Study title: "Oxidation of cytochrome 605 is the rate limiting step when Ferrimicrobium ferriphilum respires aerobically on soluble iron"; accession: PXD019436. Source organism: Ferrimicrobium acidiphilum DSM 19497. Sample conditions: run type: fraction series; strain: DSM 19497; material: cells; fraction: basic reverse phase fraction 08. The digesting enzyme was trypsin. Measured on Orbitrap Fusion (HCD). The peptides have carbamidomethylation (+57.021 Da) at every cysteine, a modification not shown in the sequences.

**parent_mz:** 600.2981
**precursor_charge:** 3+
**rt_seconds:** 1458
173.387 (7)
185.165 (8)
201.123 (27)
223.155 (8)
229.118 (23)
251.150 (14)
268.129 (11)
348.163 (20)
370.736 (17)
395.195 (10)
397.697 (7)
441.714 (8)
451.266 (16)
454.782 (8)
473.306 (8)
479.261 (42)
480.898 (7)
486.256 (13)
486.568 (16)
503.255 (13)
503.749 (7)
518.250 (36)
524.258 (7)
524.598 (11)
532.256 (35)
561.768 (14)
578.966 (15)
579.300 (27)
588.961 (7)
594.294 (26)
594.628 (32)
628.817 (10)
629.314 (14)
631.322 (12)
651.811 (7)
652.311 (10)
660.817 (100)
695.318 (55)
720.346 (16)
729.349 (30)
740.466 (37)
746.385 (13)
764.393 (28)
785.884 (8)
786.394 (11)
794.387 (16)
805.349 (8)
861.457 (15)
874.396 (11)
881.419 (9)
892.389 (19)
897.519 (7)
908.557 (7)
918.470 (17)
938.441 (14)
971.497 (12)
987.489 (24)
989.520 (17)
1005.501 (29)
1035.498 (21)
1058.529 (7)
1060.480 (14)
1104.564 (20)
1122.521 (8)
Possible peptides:
1. DILHPTSPGSVYHM(+15.99)TK (99%)
Modifications: oxidation on M14
Calculated mass: 1797.8720 Da
Precursor error: +0.3 ppm
Bond coverage: 11 of 15
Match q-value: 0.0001
Protein: NAD dependent epimerase/dehydratase family protein (FEAC_10160, A0A0D8FYD1)
Protein positions: 151-166
Observed mass: 1797.872 Da
Matched peaks:
- 201.123: a2
- 223.155: internal-LH-28
- 229.118: b2
- 251.150: internal-LH
- 348.163: y5^2
- 395.195: y3
- 397.697: y6^2
- 451.266: a4
- 479.261: b4
- 486.568: y13^3
- 503.255: b10^2
- 518.250: y9^2
- 524.258: y14^3
- 532.256: y4
- 561.768: y10^2
- 578.966: p-64^3
- 579.300: p-64^3 M+1
- 594.294: p-18^3
- 594.628: p-17^3
- 628.817: y12-64^2
- 629.314: y12-64^2 M+1
- 631.322: y5-64
- 651.811: y12-18^2
- 652.311: y12-18^2 M+1
- 660.817: y12^2
- 695.318: y5
- 720.346: y13-18^2
- 729.349: y13^2
- 746.385: b7-18
- 764.393: b7
- 785.884: y14^2
- 794.387: y6
- 881.419: y7
- 918.470: b9
- 938.441: y8
- 971.497: y9-64
- 987.489: b10-18
- 1005.501: b10
- 1035.498: y9
- 1058.529: y10-64
- 1104.564: b11
- 1122.521: y10